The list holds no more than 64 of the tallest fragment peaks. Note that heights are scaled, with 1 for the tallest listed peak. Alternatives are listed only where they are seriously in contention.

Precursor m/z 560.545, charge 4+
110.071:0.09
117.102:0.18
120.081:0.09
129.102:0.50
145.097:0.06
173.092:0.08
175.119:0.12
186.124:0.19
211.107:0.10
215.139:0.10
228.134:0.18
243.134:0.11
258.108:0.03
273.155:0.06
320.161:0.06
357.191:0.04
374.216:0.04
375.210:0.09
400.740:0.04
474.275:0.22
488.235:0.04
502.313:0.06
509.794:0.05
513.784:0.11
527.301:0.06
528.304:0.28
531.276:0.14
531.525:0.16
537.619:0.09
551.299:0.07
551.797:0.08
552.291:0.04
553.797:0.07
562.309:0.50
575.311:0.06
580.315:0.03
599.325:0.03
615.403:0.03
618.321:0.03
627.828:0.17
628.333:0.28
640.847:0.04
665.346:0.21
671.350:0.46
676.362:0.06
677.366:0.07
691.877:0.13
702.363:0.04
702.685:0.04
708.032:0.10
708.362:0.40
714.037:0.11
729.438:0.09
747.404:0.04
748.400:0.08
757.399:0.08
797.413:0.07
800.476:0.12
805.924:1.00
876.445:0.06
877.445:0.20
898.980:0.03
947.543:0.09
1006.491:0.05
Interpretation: VQESGKPMKMPPLNAYHRR
Match probability: 99%
Molecular formula: C97H159N31O26S2; Calculated monoisotopic mass: 2238.1514 Da; Matched intensity: 56%; Backbone bonds with an ion: 12 of 18; Protein match: KH domain-containing protein (CXT95_09190, A0A2N8HZ16); Residues: 100-118; Precursor neutral mass: 2238.151 Da; Residues the ladder does not order: P12-R18
What each peak is: y1 +R (175.119), y8++ (513.784), y9++ +P (562.309), y9+++ (375.210), y10++ +M (627.828), y11++ +K (691.877), y12++ +M (757.399), y13++ +P (805.924), y13+++ (537.619), y14+++ +K (580.315), y15+++ +G (599.325), y16+++ +S (628.333), y17+++ +E (671.350), y18+++ +Q (714.037), b2 +VQ (228.134), y9-NH3++ (553.797), y13-NH3++ (797.413), b2-NH3 (211.107), b7-H2O (708.362), b16-H2O++ (877.445), int(GK) (186.124), int(QE) (258.108), int(SGK) (273.155), int(PMKM) (488.235), imm(H) (110.071)

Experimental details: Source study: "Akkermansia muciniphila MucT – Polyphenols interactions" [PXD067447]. The sample originates from Akkermansia muciniphila ATCC BAA-835. Experimental condition: strain: MucT (ATCC BAA-835); material: cells; medium: basal medium; treatment: vehicle control; time: 21 h. Digestion was done with trypsin. The instrument was Orbitrap Exploris 480, and the fragmentation method was HCD.